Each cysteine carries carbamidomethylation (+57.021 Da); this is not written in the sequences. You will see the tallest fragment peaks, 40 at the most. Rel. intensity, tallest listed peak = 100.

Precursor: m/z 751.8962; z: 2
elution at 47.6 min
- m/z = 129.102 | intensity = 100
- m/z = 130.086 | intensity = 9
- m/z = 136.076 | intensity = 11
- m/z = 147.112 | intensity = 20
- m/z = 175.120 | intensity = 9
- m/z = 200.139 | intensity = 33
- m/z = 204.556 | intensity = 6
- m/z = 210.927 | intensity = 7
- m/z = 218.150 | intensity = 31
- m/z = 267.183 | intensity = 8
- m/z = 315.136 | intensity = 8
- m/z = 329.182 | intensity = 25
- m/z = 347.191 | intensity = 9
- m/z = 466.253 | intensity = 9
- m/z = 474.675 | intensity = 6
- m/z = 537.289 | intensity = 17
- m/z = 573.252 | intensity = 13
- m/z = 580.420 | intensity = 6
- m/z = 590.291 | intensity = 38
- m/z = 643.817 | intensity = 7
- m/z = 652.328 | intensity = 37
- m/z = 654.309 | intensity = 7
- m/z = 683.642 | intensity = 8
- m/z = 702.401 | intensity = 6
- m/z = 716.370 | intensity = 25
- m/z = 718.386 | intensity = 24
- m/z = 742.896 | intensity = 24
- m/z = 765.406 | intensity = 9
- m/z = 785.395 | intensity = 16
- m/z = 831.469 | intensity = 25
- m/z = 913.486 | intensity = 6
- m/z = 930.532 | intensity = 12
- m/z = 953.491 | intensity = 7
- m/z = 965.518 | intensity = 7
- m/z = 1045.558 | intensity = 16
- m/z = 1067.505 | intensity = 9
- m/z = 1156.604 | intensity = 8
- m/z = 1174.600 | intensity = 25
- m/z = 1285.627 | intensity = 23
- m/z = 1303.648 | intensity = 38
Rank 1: AKEEDVIKGWEAK, confident, 99%
Elemental formula: C67H107N17O22; Monoisotopic mass: 1501.7777 Da; Share of listed intensity explained: 82%; Bonds covered: 11 of 12; Protein match: GST N-terminal domain-containing protein (AXG93_2884s1010, A0A176WL13); Measured neutral mass: 1501.778 Da; Order taken from the database: G9-W10
Assignments: 147.112 = y1; 218.150 = y2; 347.191 = y3; 590.291 = y5; 718.386 = y6; 831.469 = y7; 930.532 = y8; 1045.558 = y9; 1174.600 = y10; 1303.648 = y11; 652.328 = y11(2+); 716.370 = y12(2+); 200.139 = b2; 329.182 = b3; 573.252 = b5; 785.395 = b7; 913.486 = b8; 1156.604 = b10; 1285.627 = b11; 129.102 = y1-18; 130.086 = y1-17; 643.817 = y11-17(2+); 654.309 = b6-18; 953.491 = b9-17; 742.896 = parent-18(2+)

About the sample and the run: Material from Marchantia polymorpha was analysed. Conditions of this sample: run type: fraction series; material: thallus with rhizoids; pooled conditions: Tak-1, Tak-2, Mpfer-1, Mpmri-1; extract: strong cation exchange fractionation; fraction: SCX fraction 8. The proteins underwent trypsin digestion. The measurements used Q Exactive Plus as the mass spectrometer and HCD for fragmentation.